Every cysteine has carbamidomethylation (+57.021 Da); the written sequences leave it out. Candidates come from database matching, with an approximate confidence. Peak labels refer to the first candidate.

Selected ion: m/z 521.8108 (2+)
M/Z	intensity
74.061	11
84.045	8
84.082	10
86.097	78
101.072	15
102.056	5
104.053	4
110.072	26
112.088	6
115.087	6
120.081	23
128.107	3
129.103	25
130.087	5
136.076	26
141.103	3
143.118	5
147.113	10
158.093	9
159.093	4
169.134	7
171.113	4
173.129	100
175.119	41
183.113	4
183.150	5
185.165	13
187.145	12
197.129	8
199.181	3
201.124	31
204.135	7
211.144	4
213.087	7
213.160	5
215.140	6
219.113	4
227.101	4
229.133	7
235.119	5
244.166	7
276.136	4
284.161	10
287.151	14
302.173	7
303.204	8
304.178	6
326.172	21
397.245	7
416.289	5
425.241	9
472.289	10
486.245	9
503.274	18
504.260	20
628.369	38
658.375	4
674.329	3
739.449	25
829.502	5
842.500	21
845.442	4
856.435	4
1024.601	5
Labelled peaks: 147.113 is y1; 204.135 is y2; 303.204 is y3; 416.289 is y4; 628.369 is y6; 842.500 is y8; 201.124 is b2; 302.173 is b3; 129.103 is y1-H2O; 130.087 is y1-NH3; 183.113 is b2-H2O; 284.161 is b3-H2O; 397.245 is b4-H2O; 74.061 is a1; 173.129 is a2; 183.150 is internal LP-CO; 185.165 is internal LV-CO; 187.145 is internal TL-CO; 197.129 is internal TL-H2O; 211.144 is internal LP; 213.087 is internal PD; 213.160 is internal LV; 215.140 is internal TL; 326.172 is internal LPD; 425.241 is internal PDLV; 84.082 is imm. K-NH3; 86.097 is imm. L/I
Shortlist:
- TVTLPDLVGK - 0.99
Chemical formula: C47H83N11O15; Calculated monoisotopic mass: 1041.6070 Da; Precursor error: +0.0 ppm; Bonds covered: 7 of 9; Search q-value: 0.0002; Protein match: PASTA domain protein (SRIMR7_06685, A0ABY3YVX2); Protein's organism: Streptomyces rimosus; Measured neutral mass: 1041.607 Da; Order not shown by the fragments: T1-V2, P5-D6

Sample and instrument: The specimen is from Streptomyces rimosus subsp. rimosus. Experimental condition: material: cells. Protein cleavage by trypsin. The instrument was Q Exactive HF. The software merged each recognised isotope cluster into one peak at charge 1.